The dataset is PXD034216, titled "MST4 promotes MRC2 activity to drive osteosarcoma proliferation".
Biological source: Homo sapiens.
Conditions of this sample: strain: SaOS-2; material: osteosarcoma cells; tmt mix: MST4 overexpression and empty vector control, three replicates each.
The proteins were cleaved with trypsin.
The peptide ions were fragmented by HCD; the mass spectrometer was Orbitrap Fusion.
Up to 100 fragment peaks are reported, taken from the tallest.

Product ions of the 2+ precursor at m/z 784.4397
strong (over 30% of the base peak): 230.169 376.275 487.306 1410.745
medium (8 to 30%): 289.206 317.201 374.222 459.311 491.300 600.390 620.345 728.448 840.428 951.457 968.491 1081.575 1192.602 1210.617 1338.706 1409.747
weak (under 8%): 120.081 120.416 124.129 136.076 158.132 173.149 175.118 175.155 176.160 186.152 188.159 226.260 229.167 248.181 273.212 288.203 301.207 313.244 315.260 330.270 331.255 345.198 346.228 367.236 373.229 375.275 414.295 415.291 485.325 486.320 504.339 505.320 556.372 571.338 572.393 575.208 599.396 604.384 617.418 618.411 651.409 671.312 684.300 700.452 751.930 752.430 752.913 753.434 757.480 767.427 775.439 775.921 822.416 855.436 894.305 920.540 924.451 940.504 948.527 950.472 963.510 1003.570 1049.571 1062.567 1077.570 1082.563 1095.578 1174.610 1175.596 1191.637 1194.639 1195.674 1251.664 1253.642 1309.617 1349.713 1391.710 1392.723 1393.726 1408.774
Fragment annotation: 376.275 is y1, 491.300 is y2, 620.345 is y3, 840.428 is y5, 968.491 is y6, 1081.575 is y7, 1251.664 is y9, 317.201 is b1, 374.222 is b2, 487.306 is b3, 600.390 is b4, 728.448 is b5, 948.527 is b7, 1077.570 is b8, 1192.602 is b9, 822.416 is y5-H2O, 950.472 is y6-H2O, 951.457 is y6-NH3, 289.206 is a1, 346.228 is a2, 459.311 is a3, 572.393 is a4, 700.452 is a5, 920.540 is a7, 775.439 is prec-H2O++, 775.921 is prec-NH3++, 136.076 is immonium Y, 230.169 is tag ion
Hits:
1) (tmt)-SGLLQGYEDK(tmt), 0.99
Modified residues: a TMT 6/10/11-plex tag on the N-terminus and a TMT 6/10/11-plex tag on K10
Molecular formula: C64[13C]8H116N14[15N]2O22
Calculated mass: 1566.8659 Da
Error: -0.7 ppm
Share of listed intensity explained: 68%
Backbone bonds with an ion: 8 of 9
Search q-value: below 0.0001
Residues whose order the peaks leave open: G6-Y7